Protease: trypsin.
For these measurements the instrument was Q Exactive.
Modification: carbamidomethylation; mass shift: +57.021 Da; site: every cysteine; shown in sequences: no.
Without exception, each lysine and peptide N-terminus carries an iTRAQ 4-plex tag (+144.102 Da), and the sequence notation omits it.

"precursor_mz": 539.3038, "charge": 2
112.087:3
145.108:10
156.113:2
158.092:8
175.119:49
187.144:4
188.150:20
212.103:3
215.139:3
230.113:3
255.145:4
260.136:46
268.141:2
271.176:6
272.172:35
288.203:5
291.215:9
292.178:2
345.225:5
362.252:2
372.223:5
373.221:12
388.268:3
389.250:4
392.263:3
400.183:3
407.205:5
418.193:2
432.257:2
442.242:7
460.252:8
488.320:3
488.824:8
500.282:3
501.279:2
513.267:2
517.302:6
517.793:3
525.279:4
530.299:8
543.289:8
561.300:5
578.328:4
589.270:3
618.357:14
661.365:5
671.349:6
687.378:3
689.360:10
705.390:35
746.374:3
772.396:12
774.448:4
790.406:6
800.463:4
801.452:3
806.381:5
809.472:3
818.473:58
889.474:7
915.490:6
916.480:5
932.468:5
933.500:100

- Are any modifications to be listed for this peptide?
  Nope.

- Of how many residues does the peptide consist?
  The peptide is 8 residues long.

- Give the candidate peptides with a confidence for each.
  DLSTQTIR - probable, 95%; DLSTQTLR - outside chance, 5%
The I/L forms fit the peaks equally well.

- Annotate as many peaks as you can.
  175.119: y(1)
288.203: y(2)
389.250: y(3)
618.357: y(5)
705.390: y(6)
818.473: y(7)
260.136: b(1)
373.221: b(2)
460.252: b(3)
561.300: b(4)
689.360: b(5)
790.406: b(6)
158.092: y(1)-NH3
271.176: y(2)-NH3
372.223: y(3)-NH3
500.282: y(4)-NH3
687.378: y(6)-H2O
800.463: y(7)-H2O
801.452: y(7)-NH3
442.242: b(3)-H2O
543.289: b(4)-H2O
671.349: b(5)-H2O
772.396: b(6)-H2O
345.225: a(2)
432.257: a(3)
661.365: a(5)
530.299: parent-H2O++
187.144: internal TI-CO
212.103: internal TQ-H2O
215.139: internal TI
230.113: internal TQ
418.193: internal STQT
112.087: imm(R-NH3)
145.108: cleaved tag

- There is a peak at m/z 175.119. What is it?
  The ion at m/z 175.119 is y(1), corresponding to the last residue (R), charge 1+.

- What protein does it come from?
  Dihydroorotate dehydrogenase (quinone), mitochondrial (Dhodh, O35435), residues 310 to 317 (other genes whose proteins hold it: 1).

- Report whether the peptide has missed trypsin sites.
  No.

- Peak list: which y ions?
  y1, y2, y3, y5, y6 and y7.